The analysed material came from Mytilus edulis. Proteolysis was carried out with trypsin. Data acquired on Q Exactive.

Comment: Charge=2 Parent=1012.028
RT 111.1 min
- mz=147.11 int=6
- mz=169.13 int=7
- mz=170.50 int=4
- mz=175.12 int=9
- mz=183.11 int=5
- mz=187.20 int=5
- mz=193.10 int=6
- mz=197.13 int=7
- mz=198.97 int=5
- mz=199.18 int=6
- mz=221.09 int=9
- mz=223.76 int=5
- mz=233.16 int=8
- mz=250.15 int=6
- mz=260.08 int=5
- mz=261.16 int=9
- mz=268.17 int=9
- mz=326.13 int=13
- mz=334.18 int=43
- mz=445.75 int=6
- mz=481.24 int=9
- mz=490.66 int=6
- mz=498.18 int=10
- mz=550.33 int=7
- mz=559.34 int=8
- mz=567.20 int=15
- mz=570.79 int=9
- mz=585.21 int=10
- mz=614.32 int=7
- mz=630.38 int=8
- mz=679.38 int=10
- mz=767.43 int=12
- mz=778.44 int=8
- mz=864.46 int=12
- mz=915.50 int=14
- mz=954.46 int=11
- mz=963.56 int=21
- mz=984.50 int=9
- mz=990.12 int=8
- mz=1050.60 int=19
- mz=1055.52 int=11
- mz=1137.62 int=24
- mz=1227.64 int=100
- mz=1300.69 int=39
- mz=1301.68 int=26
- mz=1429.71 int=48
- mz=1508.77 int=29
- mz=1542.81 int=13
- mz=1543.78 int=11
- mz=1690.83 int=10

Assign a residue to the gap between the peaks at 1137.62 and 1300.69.
Spacing 163.07 -> tyrosine (Y), residue mass 163.06.

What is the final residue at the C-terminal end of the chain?
K, that is, lysine.

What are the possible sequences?
GYIFIEYSSPVHALEAVK
Match confidence: firm, 99%

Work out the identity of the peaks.
y(13) = 1429.71; b(3) = 334.18; y(12) = 1300.69; y(11) = 1137.62; y(9) = 963.56; y(10) = 1050.60; y(14) = 1542.81; y(7) = 767.43; b(4) = 481.24; b(2) = 221.09; y(6) = 630.38; y(5) = 559.34; a(2) = 193.10; y(1) = 147.11

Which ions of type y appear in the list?
y1, y5, y6, y7, y9, y10, y11, y12, y13 and y14.

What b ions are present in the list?
b2, b3 and b4.